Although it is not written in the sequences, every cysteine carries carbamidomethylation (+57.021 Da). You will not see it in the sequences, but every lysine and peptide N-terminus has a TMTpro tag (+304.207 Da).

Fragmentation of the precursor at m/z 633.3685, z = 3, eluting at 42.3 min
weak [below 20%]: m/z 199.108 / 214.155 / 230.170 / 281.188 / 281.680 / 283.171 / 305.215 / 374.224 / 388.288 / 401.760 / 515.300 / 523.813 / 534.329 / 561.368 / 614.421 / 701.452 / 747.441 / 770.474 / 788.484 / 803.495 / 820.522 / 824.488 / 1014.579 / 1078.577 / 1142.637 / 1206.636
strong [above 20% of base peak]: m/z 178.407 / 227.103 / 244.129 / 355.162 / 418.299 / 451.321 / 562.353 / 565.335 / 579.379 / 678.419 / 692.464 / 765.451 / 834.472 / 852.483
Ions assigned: {"y1 +K": 451.321, "y2 +Q": 579.379, "y3 +I": 692.464, "y4 +Q": 820.522, "y6^2 +PE": 523.813, "b1 +L": 418.299, "b2 +M[Oxidation]": 565.335, "b3 +L": 678.419, "b4 +S": 765.451, "b5 +S": 852.483, "b7 +PE": 1078.577, "b8 +Q": 1206.636, "y2-H2O": 561.368, "y2-NH3": 562.353, "y2-NH3^2": 281.680, "y4-NH3": 803.495, "y6-NH3^2": 515.300, "b3-CH4SO": 614.421, "b4-CH4SO": 701.452, "b4-H2O": 747.441, "b5-CH4SO": 788.484, "b5-H2O": 834.472, "b7-CH4SO": 1014.579, "b8-CH4SO": 1142.637, "a5": 824.488, "internal PE-CO": 199.108, "internal PE": 227.103, "internal PEQ": 355.162, "whole tag": 305.215}
Proposed sequence: LM[Oxidation]LSSPEQIQK
Probability correct: 0.99
Could also be: nothing close
Modifications: oxidation on M2
Monoisotopic mass: 1897.0840 Da
Precursor mass error: -0.2 ppm
Intensity explained: 86%
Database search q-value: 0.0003
Protein match: Exportin-2 (CSE1L, P55060)
Protein's organism: Homo sapiens
Observed mass: 1897.084 Da
Cleavage: one end was not made by the enzyme
Residues whose order the peaks leave open: P6-E7

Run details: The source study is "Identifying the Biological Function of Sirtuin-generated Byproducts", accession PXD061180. The sample material stems from Homo sapiens. Recorded for this sample: strain: HCT116; material: cell lysate; extract: soluble fraction after 48-58 °C heat gradient; multiplexed treatments: water control, O-acetyl-ADP-ribose, ADP-ribose, nicotinamide, NAD, AMP (1 mM each). Protease: trypsin. Instrument = Orbitrap Fusion Lumos; fragmentation = HCD.